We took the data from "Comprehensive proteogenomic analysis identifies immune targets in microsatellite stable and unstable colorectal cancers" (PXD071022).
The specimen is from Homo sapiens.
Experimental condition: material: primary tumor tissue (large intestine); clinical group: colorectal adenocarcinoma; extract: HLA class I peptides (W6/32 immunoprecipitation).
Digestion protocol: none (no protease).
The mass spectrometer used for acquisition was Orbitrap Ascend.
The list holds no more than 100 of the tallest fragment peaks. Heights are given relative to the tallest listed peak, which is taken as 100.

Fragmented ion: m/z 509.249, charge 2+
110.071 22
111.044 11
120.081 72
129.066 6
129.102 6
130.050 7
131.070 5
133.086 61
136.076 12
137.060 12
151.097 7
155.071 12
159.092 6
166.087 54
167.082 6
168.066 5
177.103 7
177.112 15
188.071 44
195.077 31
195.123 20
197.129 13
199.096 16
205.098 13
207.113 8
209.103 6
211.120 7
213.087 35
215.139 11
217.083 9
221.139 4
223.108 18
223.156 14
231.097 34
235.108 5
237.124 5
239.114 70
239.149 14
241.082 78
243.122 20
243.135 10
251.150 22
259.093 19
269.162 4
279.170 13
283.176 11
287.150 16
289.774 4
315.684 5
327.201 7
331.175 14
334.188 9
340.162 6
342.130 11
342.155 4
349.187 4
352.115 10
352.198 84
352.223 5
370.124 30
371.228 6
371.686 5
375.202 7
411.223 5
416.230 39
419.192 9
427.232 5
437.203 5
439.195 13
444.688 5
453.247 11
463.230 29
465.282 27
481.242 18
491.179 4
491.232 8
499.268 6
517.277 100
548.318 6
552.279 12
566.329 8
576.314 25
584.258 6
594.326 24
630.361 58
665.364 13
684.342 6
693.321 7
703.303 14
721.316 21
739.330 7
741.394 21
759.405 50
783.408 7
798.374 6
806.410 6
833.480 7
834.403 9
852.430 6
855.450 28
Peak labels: y4 = 517.277, int. LTH = 352.198, b2-18 = 241.082, F immonium = 120.081, y5 = 630.361, y1 = 166.087, y6 = 759.405, y3 = 416.230, a2 = 231.097, b3-18 = 370.124, int. LTHI = 465.282, H immonium = 110.071, y6-18 = 741.394, b6-18 = 721.316, b2 = 259.093, int. ELTH = 481.242, y2 = 279.170, b7-18 = 834.403, int. LTH-18 = 334.188, b6 = 739.330, b5-18 = 584.258, y4-18 = 499.268, y5^2 = 315.684
Possible identities:
* EEELTHIF (firm)
Elemental formula: C46H68N10O16
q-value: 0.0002
Taxon: Homo sapiens
Observed mass: 1016.483 Da
Order not fixed by the main ion series: none